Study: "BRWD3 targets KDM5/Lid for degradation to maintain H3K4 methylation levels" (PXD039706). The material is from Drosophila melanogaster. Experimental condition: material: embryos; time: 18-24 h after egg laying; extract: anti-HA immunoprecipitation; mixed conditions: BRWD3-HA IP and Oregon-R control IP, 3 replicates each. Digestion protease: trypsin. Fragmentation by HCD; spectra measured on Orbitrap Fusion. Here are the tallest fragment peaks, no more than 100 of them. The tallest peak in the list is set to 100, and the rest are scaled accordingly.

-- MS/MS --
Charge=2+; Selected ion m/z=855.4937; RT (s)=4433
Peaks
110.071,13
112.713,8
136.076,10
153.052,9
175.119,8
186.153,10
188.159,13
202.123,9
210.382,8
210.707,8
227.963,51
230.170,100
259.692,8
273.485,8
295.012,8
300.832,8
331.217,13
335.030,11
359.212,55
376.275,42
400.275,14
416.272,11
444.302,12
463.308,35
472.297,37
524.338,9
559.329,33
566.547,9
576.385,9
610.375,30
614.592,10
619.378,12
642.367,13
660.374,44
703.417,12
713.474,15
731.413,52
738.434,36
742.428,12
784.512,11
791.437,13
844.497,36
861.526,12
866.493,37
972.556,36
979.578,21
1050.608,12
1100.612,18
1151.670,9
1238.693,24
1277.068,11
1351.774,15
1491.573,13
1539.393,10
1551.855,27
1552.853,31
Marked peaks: {"230.17": "whole tag", "359.21": "b(1)", "731.41": "b(5)", "660.37": "b(4)", "376.28": "y(1)", "472.30": "b(2)", "866.49": "y(5)", "738.43": "y(4)", "844.50": "b(6)", "972.56": "b(7)", "463.31": "y(2)", "559.33": "b(3)", "610.38": "y(3)", "1238.69": "y(9)", "979.58": "y(6)", "1100.61": "b(8)", "1351.77": "y(10)", "331.22": "a(1)", "642.37": "b(4)-H2O", "703.42": "a(5)", "1050.61": "y(7)", "444.30": "a(2)", "1151.67": "y(8)"}
Likeliest peptide: [TMT6plex]-ELSTALQQFSK[TMT6plex]
Confidence in the match: 0.99
Other candidates: nothing close
Elemental formula: C71[13C]8H130N16[15N]2O23
Theoretical neutral mass: 1708.9765 Da
Error: -2.2 ppm
Intensity explained: 63%
Cleavages seen: 10 of 10
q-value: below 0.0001
Protein match: Probable enoyl-CoA hydratase, mitochondrial (Echs1, Q7JR58)
Observed mass: 1708.973 Da
Residues the ladder does not order: none